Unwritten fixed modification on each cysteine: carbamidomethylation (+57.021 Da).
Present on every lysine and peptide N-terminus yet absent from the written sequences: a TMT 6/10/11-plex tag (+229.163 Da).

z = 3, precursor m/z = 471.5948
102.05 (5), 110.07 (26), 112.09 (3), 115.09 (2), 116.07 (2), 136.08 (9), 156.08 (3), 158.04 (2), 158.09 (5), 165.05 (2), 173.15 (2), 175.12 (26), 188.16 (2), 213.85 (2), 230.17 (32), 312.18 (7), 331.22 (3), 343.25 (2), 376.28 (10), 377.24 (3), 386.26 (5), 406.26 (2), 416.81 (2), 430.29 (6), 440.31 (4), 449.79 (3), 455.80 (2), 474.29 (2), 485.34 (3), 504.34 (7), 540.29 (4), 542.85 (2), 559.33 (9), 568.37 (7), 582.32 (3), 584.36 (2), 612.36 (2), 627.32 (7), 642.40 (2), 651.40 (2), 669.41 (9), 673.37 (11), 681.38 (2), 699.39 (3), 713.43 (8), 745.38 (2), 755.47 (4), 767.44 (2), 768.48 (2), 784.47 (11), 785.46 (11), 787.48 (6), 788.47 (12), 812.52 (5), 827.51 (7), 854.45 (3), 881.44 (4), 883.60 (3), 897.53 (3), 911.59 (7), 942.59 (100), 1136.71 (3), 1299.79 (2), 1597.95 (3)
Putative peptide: TVENLSVEHR (prob. 99%)
Modified residues: only the fixed ones
Calculated monoisotopic mass: 1411.7622 Da
Precursor mass error: +0.2 ppm
Intensity explained: 33%
Backbone bonds with an ion: 8 of 9
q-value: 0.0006
Protein: Espin (ESPN, B1AK53)
Position in protein: 326-335
Observed mass: 1411.763 Da
Peak labels:
  175.12 y1
  312.18 y2
  540.29 y4
  627.32 y5
  854.45 y7
  331.22 b1
  430.29 b2
  559.33 b3
  673.37 b4
  158.09 y1-NH3
  102.05 immonium E
  110.07 immonium H
  112.09 immonium R-NH3
  230.17 intact tag

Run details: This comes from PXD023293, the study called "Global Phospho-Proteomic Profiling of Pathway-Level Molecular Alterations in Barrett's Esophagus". The sample was sourced from Homo sapiens. Experimental condition: material: esophageal biopsy; multiplexed: Barrett's esophagus, paired adjacent normal and non-Barrett's control biopsies. Digestion protease: trypsin. MS instrument: Q Exactive HF-X. Fragments with a clear isotope pattern were recalculated as singly charged ions.